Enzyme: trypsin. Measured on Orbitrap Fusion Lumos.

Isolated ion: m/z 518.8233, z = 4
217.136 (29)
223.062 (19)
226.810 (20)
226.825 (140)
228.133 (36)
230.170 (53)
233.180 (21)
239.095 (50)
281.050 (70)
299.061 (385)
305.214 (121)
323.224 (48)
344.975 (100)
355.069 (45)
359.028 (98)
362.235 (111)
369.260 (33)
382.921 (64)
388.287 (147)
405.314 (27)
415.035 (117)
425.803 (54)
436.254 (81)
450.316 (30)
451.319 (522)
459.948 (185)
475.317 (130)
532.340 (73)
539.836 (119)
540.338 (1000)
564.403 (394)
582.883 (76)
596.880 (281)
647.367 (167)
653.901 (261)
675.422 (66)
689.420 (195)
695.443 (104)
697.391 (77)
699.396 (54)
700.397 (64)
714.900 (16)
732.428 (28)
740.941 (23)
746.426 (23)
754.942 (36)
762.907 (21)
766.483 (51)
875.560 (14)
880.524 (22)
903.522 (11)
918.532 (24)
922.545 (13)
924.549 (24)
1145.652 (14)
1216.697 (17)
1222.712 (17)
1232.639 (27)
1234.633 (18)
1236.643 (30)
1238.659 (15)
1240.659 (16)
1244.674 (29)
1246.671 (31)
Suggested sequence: (tmtpro)-GIGDK(tmtpro)INAMLK(tmtpro) (prob. 99%)
Modifications: a TMTpro tag on the N-terminus, a TMTpro tag on K5 and a TMTpro tag on K11
Elemental formula: C74[13C]21H165N17[15N]6O24S
Calculated monoisotopic mass: 2071.2645 Da
Explained intensity: 57%
Backbone bonds with an ion: 10 of 10
Neutral mass: 2071.264 Da
Residues the ladder does not order: none
Identified fragments: 228.133 = internal-IN | 305.214 = intact tag | 362.235 = b1+ | 451.319 = y1+ | 475.317 = b2+ | 532.340 = b3+ | 540.338 = b5++ | 564.403 = y2+ | 596.880 = b6++ | 647.367 = b4+ | 653.901 = b7++ | 689.420 = b8++ | 695.443 = y3+ | 746.426 = b9-NH3++ | 754.942 = b9++ | 766.483 = y4+ | 880.524 = y5+